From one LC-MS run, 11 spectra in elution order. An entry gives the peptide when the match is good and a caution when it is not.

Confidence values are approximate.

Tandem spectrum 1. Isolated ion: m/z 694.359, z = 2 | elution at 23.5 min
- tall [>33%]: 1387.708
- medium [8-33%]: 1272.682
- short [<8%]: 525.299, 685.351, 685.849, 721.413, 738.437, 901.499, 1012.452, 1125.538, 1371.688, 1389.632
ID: DGSVQYPVNRPR
Estimated probability: 90%
Other contenders: nothing close
Formula: C59H94N20O19
Calculated mass: 1386.7004 Da
What each peak is:
525.30,y4-NH3
685.35,precursor-H2O++
685.85,precursor-NH3++
721.41,y6-NH3
738.44,y6
901.50,y7
1272.68,y11
1387.71,precursor

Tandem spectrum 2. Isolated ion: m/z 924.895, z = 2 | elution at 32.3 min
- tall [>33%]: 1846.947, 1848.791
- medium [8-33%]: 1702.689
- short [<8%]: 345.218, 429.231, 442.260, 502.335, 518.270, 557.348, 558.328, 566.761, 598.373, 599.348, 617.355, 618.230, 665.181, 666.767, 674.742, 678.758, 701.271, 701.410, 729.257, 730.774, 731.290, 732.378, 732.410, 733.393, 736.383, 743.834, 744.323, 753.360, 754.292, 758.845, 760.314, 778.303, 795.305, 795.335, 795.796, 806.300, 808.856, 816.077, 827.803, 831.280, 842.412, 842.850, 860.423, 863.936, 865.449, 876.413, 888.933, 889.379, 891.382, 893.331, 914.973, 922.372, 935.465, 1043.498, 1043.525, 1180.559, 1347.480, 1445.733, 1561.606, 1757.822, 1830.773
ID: FSEMC[+71.0371]HSSHDDLEIK
Estimated probability: 90%
Other contenders: nothing close
Formula: C77H117N21O28S2
Calculated mass: 1847.7818 Da
What each peak is:
599.35,y5-H2O
617.36,y5
730.77,b12++
732.38,y6
778.30,a6
795.31,b13++
806.30,b6
842.85,b14-H2O++
893.33,b7
1043.50,y9
1180.56,y10
1347.48,b11
1702.69,b14
1848.79,precursor

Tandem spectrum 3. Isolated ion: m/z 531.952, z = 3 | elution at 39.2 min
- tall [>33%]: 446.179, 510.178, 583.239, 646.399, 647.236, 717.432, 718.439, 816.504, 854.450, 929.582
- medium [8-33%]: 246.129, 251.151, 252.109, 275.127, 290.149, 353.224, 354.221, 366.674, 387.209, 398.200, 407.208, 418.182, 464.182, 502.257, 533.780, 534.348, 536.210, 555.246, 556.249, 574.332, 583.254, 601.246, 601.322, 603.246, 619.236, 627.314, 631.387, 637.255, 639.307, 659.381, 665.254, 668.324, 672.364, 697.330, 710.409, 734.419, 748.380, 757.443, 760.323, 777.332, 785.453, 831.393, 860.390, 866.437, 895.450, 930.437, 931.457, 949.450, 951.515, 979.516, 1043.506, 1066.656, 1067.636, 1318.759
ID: EM[+15.9949]GGHHIVALC[+71.0371]VLK
Estimated probability: 90%
Other contenders: nothing close
Formula: C69H116N20O19S2
Calculated mass: 1592.8167 Da
What each peak is:
252.11,internal GGH
387.21,internal LC[+71.0371]V
510.18,b5-H2O
637.26,a6
646.40,y5
647.24,b6-H2O
659.38,y12++
665.25,b6
717.43,y6
760.32,b7-H2O
816.50,y7
929.58,y8
930.44,b9-H2O
1043.51,b10-H2O
1066.66,y9

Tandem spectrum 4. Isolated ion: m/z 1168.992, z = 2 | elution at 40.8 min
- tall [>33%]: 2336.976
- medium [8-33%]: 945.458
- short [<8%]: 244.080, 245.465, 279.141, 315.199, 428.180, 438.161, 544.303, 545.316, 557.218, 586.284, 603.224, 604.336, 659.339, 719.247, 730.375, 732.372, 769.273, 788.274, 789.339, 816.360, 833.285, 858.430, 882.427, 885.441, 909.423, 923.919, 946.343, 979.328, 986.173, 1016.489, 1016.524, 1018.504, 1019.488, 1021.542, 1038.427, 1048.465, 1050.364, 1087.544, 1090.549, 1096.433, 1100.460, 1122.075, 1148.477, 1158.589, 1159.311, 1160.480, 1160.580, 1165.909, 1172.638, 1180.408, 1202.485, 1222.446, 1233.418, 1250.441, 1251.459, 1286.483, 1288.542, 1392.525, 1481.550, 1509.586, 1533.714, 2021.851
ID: EDASAEDSC[+71.0371]AEAAASGAADGATAPK
Estimated probability: 99%
Other contenders: nothing close
Formula: C91H145N27O43S
Calculated mass: 2335.9710 Da
What each peak is:
315.20,y3
544.30,y6
603.22,b6
659.34,y7
730.38,y8
858.43,y10
945.46,y11
979.33,b9
1016.49,y12
1038.43,y23-NH3++
1050.36,b10
1087.54,y13
1158.59,y14
1160.48,precursor-NH3++
1222.45,a12
1250.44,b12
1392.53,b14
2021.85,y22
2336.98,precursor

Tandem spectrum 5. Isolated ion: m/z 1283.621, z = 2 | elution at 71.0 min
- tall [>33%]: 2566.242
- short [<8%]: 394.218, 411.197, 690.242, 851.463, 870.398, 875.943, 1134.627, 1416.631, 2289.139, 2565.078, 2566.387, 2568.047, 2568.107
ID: YGGPPPDSVYSGQQPSVGTEIFVGK
Estimated probability: 60%
Other contenders: nothing close
What each peak is:
870.40,b9
1416.63,b14-NH3
2289.14,y22
2566.24,precursor

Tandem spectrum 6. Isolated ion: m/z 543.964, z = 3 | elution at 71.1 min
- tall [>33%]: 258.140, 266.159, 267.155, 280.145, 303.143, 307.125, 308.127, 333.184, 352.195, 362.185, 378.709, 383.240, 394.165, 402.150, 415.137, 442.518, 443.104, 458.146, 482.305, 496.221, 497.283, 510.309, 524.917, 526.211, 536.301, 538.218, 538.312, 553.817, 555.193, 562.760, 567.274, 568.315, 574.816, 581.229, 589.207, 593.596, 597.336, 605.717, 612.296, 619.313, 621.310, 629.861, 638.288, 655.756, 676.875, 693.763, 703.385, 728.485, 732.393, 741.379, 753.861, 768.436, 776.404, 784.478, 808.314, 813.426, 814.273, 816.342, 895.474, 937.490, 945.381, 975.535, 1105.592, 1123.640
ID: [-17.0265]-QLEGIWHTSIVVHK
Estimated probability: 90%
Other contenders: nothing close
Formula: C76H116N20O20
Calculated mass: 1628.8675 Da
What each peak is:
266.16,y2-H2O
383.24,y3
394.17,b4-NH3
482.31,y4
553.82,y9++
629.86,y11-H2O++
703.39,y12++

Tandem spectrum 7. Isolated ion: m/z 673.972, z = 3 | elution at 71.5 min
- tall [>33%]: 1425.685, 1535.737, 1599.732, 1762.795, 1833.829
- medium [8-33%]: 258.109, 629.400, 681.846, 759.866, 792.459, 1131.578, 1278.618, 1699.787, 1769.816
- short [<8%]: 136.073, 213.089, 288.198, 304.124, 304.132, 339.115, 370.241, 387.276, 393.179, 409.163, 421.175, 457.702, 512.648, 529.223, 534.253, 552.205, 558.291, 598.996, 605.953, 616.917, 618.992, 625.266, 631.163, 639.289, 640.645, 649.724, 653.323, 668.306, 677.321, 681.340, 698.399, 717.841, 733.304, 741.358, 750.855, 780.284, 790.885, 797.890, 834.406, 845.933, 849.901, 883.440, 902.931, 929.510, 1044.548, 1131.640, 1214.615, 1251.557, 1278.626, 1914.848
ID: DAAYC[+71.0371]FM[+15.9949]SDHYLEVLR
Estimated probability: 99%
Other contenders: nothing close
Formula: C89H130N22O28S2
Calculated mass: 2018.8866 Da
What each peak is:
136.07,imm. Y
258.11,b3
370.24,y3-NH3
387.28,y3
393.18,a4
421.18,b4
629.40,y5
792.46,y6
929.51,y7
1044.55,y8
1131.58,y9
1214.62,y10-CH4SO
1278.62,y10
1425.69,y11
1535.74,y12-CH4SO
1599.73,y12
1762.80,y13
1833.83,y14

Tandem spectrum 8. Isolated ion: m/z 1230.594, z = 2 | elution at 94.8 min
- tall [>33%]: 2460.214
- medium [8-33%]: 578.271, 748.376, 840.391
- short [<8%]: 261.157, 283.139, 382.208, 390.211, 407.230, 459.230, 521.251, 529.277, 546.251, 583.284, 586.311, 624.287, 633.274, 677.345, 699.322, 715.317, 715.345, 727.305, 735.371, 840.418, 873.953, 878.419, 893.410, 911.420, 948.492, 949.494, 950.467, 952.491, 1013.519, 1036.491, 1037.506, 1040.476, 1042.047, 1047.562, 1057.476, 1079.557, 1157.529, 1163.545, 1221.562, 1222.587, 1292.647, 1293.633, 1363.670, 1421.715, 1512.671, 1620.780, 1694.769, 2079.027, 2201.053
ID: FIEC[+71.0371]YIAEQNMVSIAVGC[+71.0371]ATR
Estimated probability: 99%
Other contenders: nothing close
Formula: C106H170N28O33S3
Calculated mass: 2459.1647 Da
What each peak is:
261.16,b2
521.25,y4
578.27,y5
677.35,y6
727.31,b5
748.38,y7
840.39,b6
893.41,b7-H2O
911.42,b7
948.49,y9
1040.48,b8
1047.56,y10
1221.56,precursor-H2O++
1292.65,y12
1512.67,b12
1620.78,y15
1694.77,b14-H2O

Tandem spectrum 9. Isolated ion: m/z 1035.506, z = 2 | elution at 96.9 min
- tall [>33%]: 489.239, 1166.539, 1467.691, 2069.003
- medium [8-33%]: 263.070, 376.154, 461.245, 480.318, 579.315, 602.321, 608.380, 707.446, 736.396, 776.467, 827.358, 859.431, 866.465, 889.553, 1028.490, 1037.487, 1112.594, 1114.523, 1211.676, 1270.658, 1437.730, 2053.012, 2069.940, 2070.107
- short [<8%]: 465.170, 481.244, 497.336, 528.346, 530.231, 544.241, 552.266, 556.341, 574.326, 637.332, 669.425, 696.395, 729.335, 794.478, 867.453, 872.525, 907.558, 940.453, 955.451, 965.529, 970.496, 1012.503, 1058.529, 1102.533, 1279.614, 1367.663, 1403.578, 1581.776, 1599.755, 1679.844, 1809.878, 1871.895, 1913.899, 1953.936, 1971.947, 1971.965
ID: YADDSFTSAFVSTVGIDFK
Estimated probability: 90%
Other contenders: nothing close
Formula: C95H136N20O32
Calculated mass: 2068.9630 Da
What each peak is:
465.17,b4
579.32,y5
866.47,y8
965.53,y9
1112.59,y10
1270.66,y12
Probable co-eluting peptide: DM[+15.9949]IILPEMVGSMVGVYNGK [z=2] - b2 263.07, b3 376.15, y4 481.24, b4 489.24, b5 602.32, y6 637.33, y7 736.40, b9 1058.53, y14 1467.69

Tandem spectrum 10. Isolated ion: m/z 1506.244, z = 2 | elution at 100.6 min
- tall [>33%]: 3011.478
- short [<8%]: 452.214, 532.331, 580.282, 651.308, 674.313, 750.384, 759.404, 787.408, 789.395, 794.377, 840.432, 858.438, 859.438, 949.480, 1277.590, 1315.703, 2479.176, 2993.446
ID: VSMELGGLAPFIVFDSANVDQAVAGAM[+15.9949]ASK
Estimated probability: 90%
Other contenders: nothing close
Formula: C132H211N33O43S2
Calculated mass: 3010.4780 Da
What each peak is:
452.21,y4
580.28,y6
651.31,y7
674.31,b7
750.38,y8
759.40,a8
787.41,b8
840.43,b9-H2O
858.44,b9
949.48,y10
1277.59,y13
3011.48,precursor

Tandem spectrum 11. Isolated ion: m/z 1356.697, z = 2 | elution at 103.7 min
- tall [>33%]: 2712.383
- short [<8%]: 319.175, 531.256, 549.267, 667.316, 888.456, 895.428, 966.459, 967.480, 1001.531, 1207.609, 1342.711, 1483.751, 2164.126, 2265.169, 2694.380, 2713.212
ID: YGQVTPLEIDILYQLADLYNASGR
Estimated probability: 90%
Other contenders: nothing close
Formula: C123H190N30O39
Calculated mass: 2711.3806 Da
What each peak is:
319.18,y3
531.26,b5-H2O
549.27,b5
667.32,y6
888.46,b8
895.43,y8
966.46,y9
1001.53,b9
1207.61,y11
1342.71,b12
1483.75,y13
2164.13,y19
2265.17,y20
2712.38,precursor

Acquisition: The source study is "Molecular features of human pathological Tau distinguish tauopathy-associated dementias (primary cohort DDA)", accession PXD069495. Species sampled: Homo sapiens. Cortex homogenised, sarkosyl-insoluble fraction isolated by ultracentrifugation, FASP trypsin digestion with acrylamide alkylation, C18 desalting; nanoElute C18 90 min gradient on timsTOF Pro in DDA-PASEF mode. Recorded for this sample: material: cerebral cortex; clinical group: chronic traumatic encephalopathy; extract: sarkosyl-insoluble fraction. The digestion used trypsin. These spectra were measured on timsTOF Pro.